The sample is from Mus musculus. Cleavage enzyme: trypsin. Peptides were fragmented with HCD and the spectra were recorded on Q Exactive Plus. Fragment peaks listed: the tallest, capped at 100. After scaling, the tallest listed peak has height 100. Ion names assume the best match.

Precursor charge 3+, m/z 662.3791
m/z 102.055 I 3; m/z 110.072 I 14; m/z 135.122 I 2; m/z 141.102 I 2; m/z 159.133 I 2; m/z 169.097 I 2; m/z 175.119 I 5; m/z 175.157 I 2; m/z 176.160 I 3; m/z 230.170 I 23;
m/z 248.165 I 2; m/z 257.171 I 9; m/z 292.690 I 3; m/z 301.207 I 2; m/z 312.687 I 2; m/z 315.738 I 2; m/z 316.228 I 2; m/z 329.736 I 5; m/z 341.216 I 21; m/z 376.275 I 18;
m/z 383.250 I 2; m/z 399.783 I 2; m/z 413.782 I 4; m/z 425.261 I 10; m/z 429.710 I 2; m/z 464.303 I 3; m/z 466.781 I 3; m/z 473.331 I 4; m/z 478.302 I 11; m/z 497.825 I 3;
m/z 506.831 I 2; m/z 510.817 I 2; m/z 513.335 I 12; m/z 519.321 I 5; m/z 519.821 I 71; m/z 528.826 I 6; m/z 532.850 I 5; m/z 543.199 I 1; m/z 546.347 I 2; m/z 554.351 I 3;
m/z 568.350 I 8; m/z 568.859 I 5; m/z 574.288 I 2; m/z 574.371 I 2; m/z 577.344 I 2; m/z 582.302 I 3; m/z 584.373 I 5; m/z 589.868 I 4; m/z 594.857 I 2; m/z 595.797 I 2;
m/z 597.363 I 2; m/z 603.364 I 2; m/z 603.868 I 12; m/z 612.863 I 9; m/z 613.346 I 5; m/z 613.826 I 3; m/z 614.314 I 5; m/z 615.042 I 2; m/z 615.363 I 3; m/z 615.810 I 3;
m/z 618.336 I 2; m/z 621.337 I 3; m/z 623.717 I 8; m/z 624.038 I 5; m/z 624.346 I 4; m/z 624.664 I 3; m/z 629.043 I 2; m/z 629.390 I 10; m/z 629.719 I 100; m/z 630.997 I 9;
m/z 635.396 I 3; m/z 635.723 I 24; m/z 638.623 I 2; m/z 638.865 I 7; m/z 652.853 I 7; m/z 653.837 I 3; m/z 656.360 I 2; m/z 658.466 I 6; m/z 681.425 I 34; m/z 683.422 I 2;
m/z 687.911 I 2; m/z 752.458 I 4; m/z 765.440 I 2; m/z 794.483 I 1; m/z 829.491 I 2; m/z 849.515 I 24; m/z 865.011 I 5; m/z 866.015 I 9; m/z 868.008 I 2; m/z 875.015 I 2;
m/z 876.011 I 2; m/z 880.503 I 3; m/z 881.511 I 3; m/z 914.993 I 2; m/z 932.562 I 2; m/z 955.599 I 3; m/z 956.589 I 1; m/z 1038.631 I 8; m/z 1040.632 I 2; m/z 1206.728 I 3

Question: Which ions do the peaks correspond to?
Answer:
102.055 → E immonium
110.072 → H immonium
141.102 → internal-PA-CO
169.097 → internal-PA
230.170 → cleaved tag
257.171 → y2^2+
292.690 → y3^2+
301.207 → b1
329.736 → b2^2+
341.216 → y4^2+
376.275 → y1
413.782 → b4^2+
425.261 → y6^2+
466.781 → y7-H3PO4^2+
478.302 → b5^2+
513.335 → y2
519.821 → b6-H3PO4^2+
568.350 → b7-H3PO4^2+
584.373 → y3
603.868 → b8-H3PO4^2+
615.810 → y9^2+
629.719 → precursor-H3PO4^3+
652.853 → b8^2+
658.466 → b2
681.425 → y4
687.911 → b10-H3PO4^2+
752.458 → y5
849.515 → y6
955.599 → b5
1038.631 → b6-H3PO4
1206.728 → b8-H3PO4

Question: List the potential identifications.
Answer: (+229.16)-AK(+229.16)PAET(+79.97)PAPAHK(+229.16) (firm, 99%)

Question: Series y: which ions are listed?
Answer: y1, y2, y3, y4, y5, y6 and y9.

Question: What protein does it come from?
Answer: Dihydrolipoyllysine-residue succinyltransferase component of 2-oxoglutarate dehydrogenase complex, mitochondrial (Dlst, Q9D2G2), residues 154 to 165.

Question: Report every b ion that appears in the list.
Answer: b1, b2, b4, b5 and b8.